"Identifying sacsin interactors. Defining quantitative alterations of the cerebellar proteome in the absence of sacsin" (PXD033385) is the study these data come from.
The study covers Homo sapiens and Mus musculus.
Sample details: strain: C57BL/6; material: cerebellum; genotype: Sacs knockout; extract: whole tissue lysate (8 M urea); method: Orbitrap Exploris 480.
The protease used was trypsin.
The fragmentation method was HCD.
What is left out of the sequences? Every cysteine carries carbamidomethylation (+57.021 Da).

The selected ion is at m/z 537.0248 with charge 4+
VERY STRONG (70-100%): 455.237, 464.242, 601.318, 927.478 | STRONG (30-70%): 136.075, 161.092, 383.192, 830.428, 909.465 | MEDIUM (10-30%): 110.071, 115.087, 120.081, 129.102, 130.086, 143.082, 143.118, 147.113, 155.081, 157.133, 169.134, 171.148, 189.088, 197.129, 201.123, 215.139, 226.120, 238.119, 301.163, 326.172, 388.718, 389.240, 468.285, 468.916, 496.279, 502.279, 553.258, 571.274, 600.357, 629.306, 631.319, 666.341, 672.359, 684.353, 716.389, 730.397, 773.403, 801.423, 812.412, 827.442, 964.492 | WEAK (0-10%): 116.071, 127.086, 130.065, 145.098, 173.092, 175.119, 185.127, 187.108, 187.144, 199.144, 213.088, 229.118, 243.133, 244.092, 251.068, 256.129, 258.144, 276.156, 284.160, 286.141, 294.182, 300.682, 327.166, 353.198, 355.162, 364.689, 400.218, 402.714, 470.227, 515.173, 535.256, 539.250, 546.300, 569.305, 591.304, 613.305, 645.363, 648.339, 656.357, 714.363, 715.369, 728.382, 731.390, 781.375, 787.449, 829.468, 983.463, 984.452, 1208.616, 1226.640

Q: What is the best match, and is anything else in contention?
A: VVDRPM[Oxidation]LPQEYAVEAHFK, confident

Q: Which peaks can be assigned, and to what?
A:
  110.071 immonium H
  120.081 immonium F
  129.102 y1-H2O
  130.086 y1-NH3
  136.075 immonium Y
  147.113 y1
  171.148 a2
  199.144 b2
  243.133 y4-NH3(2+)
  294.182 y2
  502.279 y4
  591.304 b10(2+)
  613.305 y5-H2O
  631.319 y5
  714.363 b6
  730.397 y6
  781.375 y13-NH3(2+)
  801.423 y7
  827.442 b7
  964.492 y8
Probable second peptide in the scan: TSPVEGLPGTAPDLEK (3+), giving b2 189.088, y2 276.156, b3 286.141, y3 389.240, b6 571.274, y5 601.318, y6 672.359, b7 684.353, y7 773.403, y8 830.428, y9 927.478